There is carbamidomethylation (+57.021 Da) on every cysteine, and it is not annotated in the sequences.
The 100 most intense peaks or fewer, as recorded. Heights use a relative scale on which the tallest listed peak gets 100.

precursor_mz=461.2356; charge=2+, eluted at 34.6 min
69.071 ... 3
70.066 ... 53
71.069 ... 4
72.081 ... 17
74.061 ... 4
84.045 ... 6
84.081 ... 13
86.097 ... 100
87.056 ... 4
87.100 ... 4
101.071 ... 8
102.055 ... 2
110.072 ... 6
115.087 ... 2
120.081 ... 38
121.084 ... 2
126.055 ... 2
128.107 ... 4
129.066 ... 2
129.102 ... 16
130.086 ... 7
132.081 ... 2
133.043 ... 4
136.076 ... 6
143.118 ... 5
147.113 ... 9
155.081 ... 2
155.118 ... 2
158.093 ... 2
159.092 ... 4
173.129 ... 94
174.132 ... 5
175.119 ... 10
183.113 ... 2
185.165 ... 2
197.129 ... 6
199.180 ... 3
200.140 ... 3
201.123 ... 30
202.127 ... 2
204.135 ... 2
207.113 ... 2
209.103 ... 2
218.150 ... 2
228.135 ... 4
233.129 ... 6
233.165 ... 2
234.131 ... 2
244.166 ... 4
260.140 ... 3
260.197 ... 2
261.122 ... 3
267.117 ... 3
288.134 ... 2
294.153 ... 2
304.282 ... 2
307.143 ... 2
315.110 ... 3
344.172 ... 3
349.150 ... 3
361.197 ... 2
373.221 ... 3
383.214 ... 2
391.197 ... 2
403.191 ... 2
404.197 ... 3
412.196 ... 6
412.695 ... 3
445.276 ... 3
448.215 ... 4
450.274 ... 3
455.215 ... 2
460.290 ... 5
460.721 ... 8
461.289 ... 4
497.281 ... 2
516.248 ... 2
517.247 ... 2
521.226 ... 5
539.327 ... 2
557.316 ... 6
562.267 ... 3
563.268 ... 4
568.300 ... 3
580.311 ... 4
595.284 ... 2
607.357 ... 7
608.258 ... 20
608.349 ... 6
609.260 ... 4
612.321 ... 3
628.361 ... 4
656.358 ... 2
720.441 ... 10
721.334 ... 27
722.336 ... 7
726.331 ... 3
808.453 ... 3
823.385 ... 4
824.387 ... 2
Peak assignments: 175.119 = y1 +R; 361.197 = y2 +W; 521.226 = y3 +C; 608.258 = y4 +S; 721.334 = y5 +L; 201.123 = b2 +SI; 158.093 = y1-NH3; 344.172 = y2-NH3; 183.113 = b2-H2O; 173.129 = a2; 86.097 = imm(L/I); 133.043 = imm(C(cam)); 159.092 = imm(W); 87.100 = imm(L/I) isotope; 174.132 = a2 isotope; 202.127 = b2 isotope; 609.260 = y4 isotope; 722.336 = y5 isotope
Top candidate: SILSCWR
How sure: 0.95
Alternative assignments: none
Elemental formula: C40H64N12O11S
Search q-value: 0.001
Source protein: Transportin-3 (TGGT1_264830, S7UFS6)
Species: Toxoplasma gondii
Measured neutral mass: 920.457 Da
Stretches of unproven order: S1-I2

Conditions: This one is from Toxoplasma gondii GT1. Experimental condition: material: tachyzoites. Digestion protease: trypsin. Source instrument: Q Exactive.